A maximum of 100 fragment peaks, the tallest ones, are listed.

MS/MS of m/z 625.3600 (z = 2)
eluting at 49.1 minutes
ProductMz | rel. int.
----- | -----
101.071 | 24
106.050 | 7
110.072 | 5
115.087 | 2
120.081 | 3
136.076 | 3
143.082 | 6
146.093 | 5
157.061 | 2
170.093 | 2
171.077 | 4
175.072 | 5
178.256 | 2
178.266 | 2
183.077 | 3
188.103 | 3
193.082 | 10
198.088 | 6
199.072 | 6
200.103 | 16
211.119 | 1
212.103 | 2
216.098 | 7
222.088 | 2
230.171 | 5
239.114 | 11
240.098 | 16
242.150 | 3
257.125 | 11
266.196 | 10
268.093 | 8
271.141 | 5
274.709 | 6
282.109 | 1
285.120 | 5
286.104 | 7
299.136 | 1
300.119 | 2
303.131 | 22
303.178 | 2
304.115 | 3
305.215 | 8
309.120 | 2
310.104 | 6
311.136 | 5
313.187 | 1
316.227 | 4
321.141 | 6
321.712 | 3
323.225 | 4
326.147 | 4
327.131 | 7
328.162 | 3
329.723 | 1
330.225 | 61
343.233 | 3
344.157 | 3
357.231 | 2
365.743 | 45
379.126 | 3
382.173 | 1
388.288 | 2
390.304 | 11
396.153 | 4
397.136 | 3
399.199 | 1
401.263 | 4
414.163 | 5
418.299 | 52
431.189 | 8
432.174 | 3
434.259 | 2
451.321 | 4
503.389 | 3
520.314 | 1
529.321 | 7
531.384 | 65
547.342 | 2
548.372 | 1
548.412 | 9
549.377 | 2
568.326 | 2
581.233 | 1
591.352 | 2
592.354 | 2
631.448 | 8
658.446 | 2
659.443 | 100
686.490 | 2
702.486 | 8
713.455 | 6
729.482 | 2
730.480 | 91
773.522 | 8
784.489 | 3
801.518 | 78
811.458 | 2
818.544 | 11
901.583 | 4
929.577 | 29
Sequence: [TMTpro]-LLQAAQQSS (prob. 0.99)
Modified residues: a TMTpro tag on the N-terminus | Precursor error: +4.5 ppm | Bond coverage: 8 of 8 | Protein's organism: Mus musculus | Observed mass: 1248.705 Da
Annotation: 659.443 -> b_3; 730.480 -> b_4; 801.518 -> b_5; 531.384 -> b_2; 418.299 -> b_1; 929.577 -> b_6; 101.071 -> Q immonium; 303.131 -> y_3-H2O; 200.103 -> internal-QA; 257.125 -> internal-QQ; 390.304 -> a_1; 193.082 -> y_2; 305.215 -> cleaved tag; 631.448 -> a_3; 773.522 -> a_5; 702.486 -> a_4; 431.189 -> y_4-H2O; 106.050 -> y_1; 216.098 -> internal-QS; 143.082 -> internal-AA; 198.088 -> internal-QS-H2O; 321.141 -> y_3; 713.455 -> b_4-NH3; 271.141 -> internal-QAA; 175.072 -> y_2-H2O; 901.583 -> a_6; 326.147 -> internal-QQS-H2O; 242.150 -> internal-LQ; 784.489 -> b_5-NH3; 503.389 -> a_2; 304.115 -> y_3-NH3; 344.157 -> internal-QQS; 432.174 -> y_4-NH3; 188.103 -> internal-QS-CO; 328.162 -> internal-AQQ; 115.087 -> internal-AA-CO; 399.199 -> internal-QAAQ; 313.187 -> internal-LQA

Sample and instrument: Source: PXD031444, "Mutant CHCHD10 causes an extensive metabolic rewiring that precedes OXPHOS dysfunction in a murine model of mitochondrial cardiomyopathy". The biological source of the sample is Mus musculus. Sample details: material: heart. The protein sample was treated with trypsin for digestion. Setup: Orbitrap Fusion Lumos, HCD.